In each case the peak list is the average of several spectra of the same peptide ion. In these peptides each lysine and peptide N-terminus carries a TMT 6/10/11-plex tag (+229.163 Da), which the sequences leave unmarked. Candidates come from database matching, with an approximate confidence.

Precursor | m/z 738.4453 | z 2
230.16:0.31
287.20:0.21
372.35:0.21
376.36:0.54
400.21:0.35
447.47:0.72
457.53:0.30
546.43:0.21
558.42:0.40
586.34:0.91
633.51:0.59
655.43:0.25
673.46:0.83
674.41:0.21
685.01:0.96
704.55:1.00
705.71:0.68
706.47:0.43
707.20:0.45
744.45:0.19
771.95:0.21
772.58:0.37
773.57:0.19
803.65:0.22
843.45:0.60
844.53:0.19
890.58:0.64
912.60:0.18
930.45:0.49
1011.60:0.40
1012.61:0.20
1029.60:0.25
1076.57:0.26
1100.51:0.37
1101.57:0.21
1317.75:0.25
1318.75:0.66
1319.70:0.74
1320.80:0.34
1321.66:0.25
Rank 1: GLGESVASVAK
Match confidence: almost certain
Modifications: only the fixed ones; Formula: C59[13C]8H116N14[15N]2O20; Calculated monoisotopic mass: 1474.8761 Da; Explained intensity: 68%
Explained peaks: y(5) (704.55), b(4) (586.34), b(5) (673.46), y(2) (447.47), y(7) (890.58), b(7) (843.45), y(4) (633.51), y(1) (376.36), b(8) (930.45), a(4) (558.42), b(9)-H2O (1011.60), b(10) (1100.51), b(6) (772.58), b(2) (400.21), b(3) (457.53), y(9) (1076.57), b(5)-H2O (655.43), b(9) (1029.60), y(6) (803.65), b(5) isotope (674.41), b(1) (287.20), a(2) (372.35), y(3) (546.43), b(10) isotope (1101.57), b(9)-H2O isotope (1012.61), b(7) isotope (844.53), a(6) (744.45), b(6) isotope (773.57), b(8)-H2O (912.60)

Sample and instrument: Sample source (organism): Zea mays. Fragmentation was done with CID. Fragment tolerance: 0.5 m/z.